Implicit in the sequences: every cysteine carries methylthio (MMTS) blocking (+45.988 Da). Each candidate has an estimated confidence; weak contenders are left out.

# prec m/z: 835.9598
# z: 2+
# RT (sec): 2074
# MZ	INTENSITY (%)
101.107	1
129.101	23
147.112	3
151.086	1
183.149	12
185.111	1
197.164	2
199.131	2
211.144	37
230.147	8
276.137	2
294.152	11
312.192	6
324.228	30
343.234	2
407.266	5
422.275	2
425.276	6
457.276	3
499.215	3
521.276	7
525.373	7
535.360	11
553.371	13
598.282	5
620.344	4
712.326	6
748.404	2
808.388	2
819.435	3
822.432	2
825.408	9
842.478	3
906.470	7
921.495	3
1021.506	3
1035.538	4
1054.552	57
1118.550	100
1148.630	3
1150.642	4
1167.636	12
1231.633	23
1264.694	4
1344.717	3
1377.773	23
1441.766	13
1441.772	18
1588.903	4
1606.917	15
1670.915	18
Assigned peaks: 147.112 (y1); 294.152 (y2); 521.276 (y4); 620.344 (y5); 748.404 (y6); 819.435 (y7); 906.470 (y8); 1021.506 (y9); 1118.550 (y10); 1231.633 (y11); 1344.717 (y12); 1441.772 (y13); 230.147 (b2); 553.371 (b5); 1150.642 (b11); 1264.694 (b12); 1377.773 (b13); 129.101 (y1-H2O); 276.137 (y2-H2O); 343.234 (y3-CH4SO); 457.276 (y4-CH4SO); 842.478 (y8-CH4SO); 1054.552 (y10-CH4SO); 1167.636 (y11-CH4SO); 422.275 (b4-H2O); 535.360 (b5-H2O); 101.107 (a1); 525.373 (a5); 1670.915 (prec); 183.149 (internal-PL-CO); 211.144 (internal-PL); 312.192 (internal-TPL); 324.228 (internal-PLL); 425.276 (internal-TPLL); 499.215 (internal-PDSAQ); 598.282 (internal-PDSAQV)
ID: KTPLLPDSAQVNIM(ox)K 50%; alternatively KTPILPDSAQVNIM(ox)K 50%

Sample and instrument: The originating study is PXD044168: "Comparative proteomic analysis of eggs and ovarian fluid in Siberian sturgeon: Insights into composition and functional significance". Sample: Acipenser baerii. Proteolysis: trypsin. The data come from Orbitrap Exploris 480.